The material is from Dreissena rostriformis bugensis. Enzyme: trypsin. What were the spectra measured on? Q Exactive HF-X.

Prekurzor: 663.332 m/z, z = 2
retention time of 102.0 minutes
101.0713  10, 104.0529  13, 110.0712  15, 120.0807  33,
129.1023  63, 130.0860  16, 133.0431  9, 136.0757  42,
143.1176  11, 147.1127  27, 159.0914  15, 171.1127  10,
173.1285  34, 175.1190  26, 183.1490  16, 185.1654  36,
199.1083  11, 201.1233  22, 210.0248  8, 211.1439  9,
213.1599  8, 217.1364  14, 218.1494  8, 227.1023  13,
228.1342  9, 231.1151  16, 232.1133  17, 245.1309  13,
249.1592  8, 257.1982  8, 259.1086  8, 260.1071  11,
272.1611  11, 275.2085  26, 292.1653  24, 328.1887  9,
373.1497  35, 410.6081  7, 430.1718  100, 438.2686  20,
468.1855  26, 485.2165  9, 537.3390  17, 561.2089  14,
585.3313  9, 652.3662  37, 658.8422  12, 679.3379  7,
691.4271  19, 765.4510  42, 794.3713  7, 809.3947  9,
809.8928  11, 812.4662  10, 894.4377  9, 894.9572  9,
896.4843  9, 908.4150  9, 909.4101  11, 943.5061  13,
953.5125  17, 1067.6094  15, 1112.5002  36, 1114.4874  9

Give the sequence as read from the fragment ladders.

The precursor ion (m/z 663.332, charge 2+) has a neutral mass of 1324.649 Da.

y series, read from the C-terminus, beginning at water plus a proton (19.018):
y1 147.1127: +128.0949 = K
y2 275.2085: +128.0958 = K
y3 438.2686: +163.0601 = Y
y4 537.3390: +99.0704 = V
y5 652.3662: +115.0272 = D
y6 765.4510: +113.0848 = L/I
y7 896.4843: +131.0333 = M
y8 953.5125: +57.0282 = G
From the last y ion up to MH+: 372.14 = maybe W + W

b ions, from the N-terminus, starting at a proton (1.007):
b2 259.1086: +258.1013 = maybe E + E
b3 373.1497: +114.0411 = N
b4 430.1718: +57.0221 = G
b5 561.2089: +131.0371 = M

These singly charged ions give only part of the sequence: [gap 258.1013]NGMLDVYKK. Mass does not tell L from I, so L stands for either.

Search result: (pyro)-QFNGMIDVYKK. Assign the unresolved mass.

258.1013 Da is (pyro)-QF, whose residues add up to 258.100.
Its calculated mass is 1324.649 Da, and the precursor gives 1324.649.

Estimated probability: 99%
Peak labels:
mz,ion
101.0713,imm Q
104.0529,imm M
120.0807,imm F
129.1023,y1-H2O
130.0860,y1-NH3
136.0757,imm Y
147.1127,y1
217.1364,int MI-CO
231.1151,a2
245.1309,int MI
257.1982,y2-H2O
259.1086,b2
275.2085,y2
292.1653,int YK
328.1887,int IDV
373.1497,b3
430.1718,b4
438.2686,y3
537.3390,y4
561.2089,b5
652.3662,y5
765.4510,y6
896.4843,y7
953.5125,y8